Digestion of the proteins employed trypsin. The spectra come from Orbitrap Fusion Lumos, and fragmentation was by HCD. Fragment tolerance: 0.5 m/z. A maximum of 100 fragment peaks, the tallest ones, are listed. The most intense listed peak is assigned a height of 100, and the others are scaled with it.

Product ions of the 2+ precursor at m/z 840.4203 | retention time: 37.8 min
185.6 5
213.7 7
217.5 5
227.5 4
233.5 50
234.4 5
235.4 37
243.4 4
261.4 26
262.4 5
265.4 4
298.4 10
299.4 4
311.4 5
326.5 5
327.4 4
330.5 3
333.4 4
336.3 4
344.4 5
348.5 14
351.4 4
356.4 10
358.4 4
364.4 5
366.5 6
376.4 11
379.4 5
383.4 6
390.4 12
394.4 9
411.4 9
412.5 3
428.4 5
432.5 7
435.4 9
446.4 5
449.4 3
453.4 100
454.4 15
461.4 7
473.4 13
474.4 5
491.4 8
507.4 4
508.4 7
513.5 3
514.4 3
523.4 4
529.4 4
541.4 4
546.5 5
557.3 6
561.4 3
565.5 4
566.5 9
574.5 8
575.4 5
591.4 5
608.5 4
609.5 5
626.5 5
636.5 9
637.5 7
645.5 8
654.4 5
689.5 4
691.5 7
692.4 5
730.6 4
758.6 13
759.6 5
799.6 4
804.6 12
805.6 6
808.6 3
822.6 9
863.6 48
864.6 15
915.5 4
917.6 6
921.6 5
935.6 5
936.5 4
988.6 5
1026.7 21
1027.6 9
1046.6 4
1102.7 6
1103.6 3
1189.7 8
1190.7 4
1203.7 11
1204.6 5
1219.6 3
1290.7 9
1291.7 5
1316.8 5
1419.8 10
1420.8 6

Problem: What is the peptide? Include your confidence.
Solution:
#1 FIETYYPEAIPHLS (99%)

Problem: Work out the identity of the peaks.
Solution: y4 453.4, a2 233.5, y8 863.6, b2 261.4, y9 1026.7, y4+i 454.4, y8+i 864.6, b4-H2O 473.4, b3 390.4, y12 1419.8, y3 356.4, b5-H2O 636.5, y9+i 1027.6, y5 566.5, y11 1290.7, y4-H2O 435.4, b4 491.4, y10 1189.7, y12+i 1420.8, b4-H2O+i 474.4, a5 626.5, y11+i 1291.7, b5 654.4, b6-H2O 799.6, y10+i 1190.7

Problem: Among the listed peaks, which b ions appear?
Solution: b2, b3, b4 and b5.

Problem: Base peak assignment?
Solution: m/z 453.4 is identified as y4, representing the last 4 residues (PHLS), charge 1+.

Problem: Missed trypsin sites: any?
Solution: No.